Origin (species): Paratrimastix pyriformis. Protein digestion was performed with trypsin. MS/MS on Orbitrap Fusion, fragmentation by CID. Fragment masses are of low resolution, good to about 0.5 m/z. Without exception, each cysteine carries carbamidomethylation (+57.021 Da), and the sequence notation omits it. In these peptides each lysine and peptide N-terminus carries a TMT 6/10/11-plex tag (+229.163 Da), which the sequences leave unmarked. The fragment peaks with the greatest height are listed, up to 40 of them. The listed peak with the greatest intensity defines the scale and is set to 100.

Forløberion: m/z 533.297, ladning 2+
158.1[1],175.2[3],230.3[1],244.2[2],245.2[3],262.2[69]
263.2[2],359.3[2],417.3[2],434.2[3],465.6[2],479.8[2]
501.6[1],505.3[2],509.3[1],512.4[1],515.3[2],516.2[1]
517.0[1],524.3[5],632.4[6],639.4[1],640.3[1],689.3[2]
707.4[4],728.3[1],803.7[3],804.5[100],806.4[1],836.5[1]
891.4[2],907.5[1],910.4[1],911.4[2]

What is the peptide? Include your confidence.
{"GFVVGDSR": "98%"}

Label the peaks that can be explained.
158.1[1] [?],175.2[3] [y1],230.3[1] [?],244.2[2] [y2-H2O],245.2[3] [y2-NH3],262.2[69] [y2]
263.2[2] [?],359.3[2] [?],417.3[2] [?],434.2[3] [?],465.6[2] [?],479.8[2] [?]
501.6[1] [?],505.3[2] [?],509.3[1] [?],512.4[1] [?],515.3[2] [?],516.2[1] [?]
517.0[1] [?],524.3[5] [precursor-H2O 2+],632.4[6] [?],639.4[1] [?],640.3[1] [?],689.3[2] [?]
707.4[4] [?],728.3[1] [?],803.7[3] [?],804.5[100] [b6],806.4[1] [?],836.5[1] [?]
891.4[2] [b7],907.5[1] [?],910.4[1] [?],911.4[2] [?]

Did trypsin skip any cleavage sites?
It has none.

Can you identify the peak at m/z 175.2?
The annotation at m/z 175.2 is y1, which stands for the last residue (R), charge 1+.

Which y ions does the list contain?
y1 and y2.